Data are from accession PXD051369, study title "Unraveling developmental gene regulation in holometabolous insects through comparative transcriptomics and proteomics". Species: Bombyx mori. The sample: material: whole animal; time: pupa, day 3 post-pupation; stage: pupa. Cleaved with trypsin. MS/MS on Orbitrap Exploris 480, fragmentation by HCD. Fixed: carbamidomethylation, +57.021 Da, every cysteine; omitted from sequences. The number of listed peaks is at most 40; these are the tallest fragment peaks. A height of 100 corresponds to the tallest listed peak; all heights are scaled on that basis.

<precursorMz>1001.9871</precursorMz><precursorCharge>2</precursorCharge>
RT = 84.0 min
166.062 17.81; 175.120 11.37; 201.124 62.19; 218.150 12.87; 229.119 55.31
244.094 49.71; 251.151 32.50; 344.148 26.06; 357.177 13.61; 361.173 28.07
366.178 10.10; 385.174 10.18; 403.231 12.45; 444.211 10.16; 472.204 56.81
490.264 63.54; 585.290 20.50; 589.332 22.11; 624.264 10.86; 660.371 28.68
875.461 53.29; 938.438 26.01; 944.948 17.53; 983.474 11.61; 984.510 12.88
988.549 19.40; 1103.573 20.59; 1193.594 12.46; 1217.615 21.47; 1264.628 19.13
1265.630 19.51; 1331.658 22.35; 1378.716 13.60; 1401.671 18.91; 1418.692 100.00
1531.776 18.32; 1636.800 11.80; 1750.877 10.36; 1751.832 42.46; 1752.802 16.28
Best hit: DIDQISNNDISQAVSNAAK (very strong, 99%)
Modifications: none
Formula: C81H135N25O34
Calculated mass: 2001.9603 Da
Bond coverage: 14 of 18
Species: Bombyx mori
Precursor neutral mass: 2001.960 Da
Stretches of unproven order: D1-I2, S11-Q12, N16-A17, A18-K19
Peak labels:
a2+	201.124
y2+	218.150
b2+	229.119
DQ internal	244.094
b3+	344.148
IDQ internal	357.177
y4+	403.231
a4+	444.211
b4+	472.204
y5+	490.264
b5+	585.290
y6+	589.332
y7+	660.371
y9+	875.461
y10+	988.549
y11+	1103.573
y12+	1217.615
y13+	1331.658
y14-NH3+	1401.671
y14+	1418.692
y15+	1531.776